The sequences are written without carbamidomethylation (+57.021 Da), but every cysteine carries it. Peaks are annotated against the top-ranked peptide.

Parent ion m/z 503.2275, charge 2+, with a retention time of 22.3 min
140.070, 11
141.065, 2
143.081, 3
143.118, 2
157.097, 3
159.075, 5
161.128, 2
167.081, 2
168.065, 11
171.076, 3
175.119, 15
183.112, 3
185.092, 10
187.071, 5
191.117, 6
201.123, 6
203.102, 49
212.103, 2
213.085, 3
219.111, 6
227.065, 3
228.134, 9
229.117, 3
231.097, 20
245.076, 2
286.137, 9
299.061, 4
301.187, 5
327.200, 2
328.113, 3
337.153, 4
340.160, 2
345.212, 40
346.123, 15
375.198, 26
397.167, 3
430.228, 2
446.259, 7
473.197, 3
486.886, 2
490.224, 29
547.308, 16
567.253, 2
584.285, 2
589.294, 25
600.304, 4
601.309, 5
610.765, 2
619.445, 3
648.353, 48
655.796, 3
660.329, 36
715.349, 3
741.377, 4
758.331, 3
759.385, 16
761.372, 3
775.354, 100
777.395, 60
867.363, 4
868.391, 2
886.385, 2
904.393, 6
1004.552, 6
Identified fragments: 175.119 (y1) | 375.198 (y3) | 490.224 (y4) | 589.294 (y5) | 660.329 (y6) | 775.354 (y7) | 904.393 (y8) | 231.097 (b2) | 346.123 (b3) | 473.197 (y4-NH3) | 758.331 (y7-NH3) | 886.385 (y8-H2O) | 213.085 (b2-H2O) | 328.113 (b3-H2O) | 203.102 (a2) | 159.075 (DA-CO internal) | 187.071 (DA internal) | 227.065 (ED-H2O internal) | 245.076 (ED internal) | 286.137 (DAV internal)
Potential peptides:
- TEDAVDAER | 0.99
Theoretical neutral mass: 1004.4411 Da
Cleavages seen: 7 of 8
Taxon: Homo sapiens
Order not fixed by the main ion series: A7-E8

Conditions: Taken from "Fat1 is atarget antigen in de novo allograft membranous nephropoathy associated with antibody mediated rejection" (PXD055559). Organism(s): Homo sapiens. Proteolytic enzyme: trypsin. The instrument used was Q Exactive.